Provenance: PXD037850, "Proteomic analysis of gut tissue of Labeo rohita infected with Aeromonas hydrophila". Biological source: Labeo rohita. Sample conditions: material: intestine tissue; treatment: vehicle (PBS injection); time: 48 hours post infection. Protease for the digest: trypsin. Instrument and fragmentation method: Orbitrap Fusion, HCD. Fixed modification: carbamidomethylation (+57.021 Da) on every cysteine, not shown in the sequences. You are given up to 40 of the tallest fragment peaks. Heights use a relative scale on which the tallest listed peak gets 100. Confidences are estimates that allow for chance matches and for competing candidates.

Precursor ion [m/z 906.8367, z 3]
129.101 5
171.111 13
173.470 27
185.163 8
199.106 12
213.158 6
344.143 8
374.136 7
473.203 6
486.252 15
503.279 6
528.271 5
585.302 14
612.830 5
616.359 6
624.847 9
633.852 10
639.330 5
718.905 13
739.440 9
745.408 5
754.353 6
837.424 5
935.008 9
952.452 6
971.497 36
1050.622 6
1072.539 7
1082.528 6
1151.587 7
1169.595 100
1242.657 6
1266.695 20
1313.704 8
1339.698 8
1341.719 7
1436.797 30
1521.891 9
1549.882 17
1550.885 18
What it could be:
  VLQELRPTLSELGIPTPEELGIDKA (prob. 99%)
Modified residues: none | Formula: C121H204N30O40 | Monoisotopic mass: 2717.4851 Da | Error: +1.2 ppm | Explained intensity: 78% | Backbone bonds with an ion: 12 of 24 | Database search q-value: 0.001
Fragment assignments:
129.101 5 unknown
171.111 13 internal-LG
173.470 27 unknown
185.163 8 a_2+
199.106 12 internal-PT
213.158 6 b_2+
344.143 8 unknown
374.136 7 unknown
473.203 6 unknown
486.252 15 y_9++
503.279 6 y_5+
528.271 5 unknown
585.302 14 y_11++
612.830 5 unknown
616.359 6 y_6+
624.847 9 b_11-H2O++
633.852 10 b_11++
639.330 5 internal-PEELGI
718.905 13 b_13++
739.440 9 b_6+
745.408 5 y_7+
754.353 6 unknown
837.424 5 unknown
935.008 9 unknown
952.452 6 unknown
971.497 36 y_9+
1050.622 6 b_9+
1072.539 7 y_10+
1082.528 6 unknown
1151.587 7 y_11-H2O+
1169.595 100 y_11+
1242.657 6 b_23-NH3++
1266.695 20 b_11+
1313.704 8 unknown
1339.698 8 y_13+
1341.719 7 unknown
1436.797 30 b_13+
1521.891 9 a_14+
1549.882 17 b_14+
1550.885 18 b_14+ 13C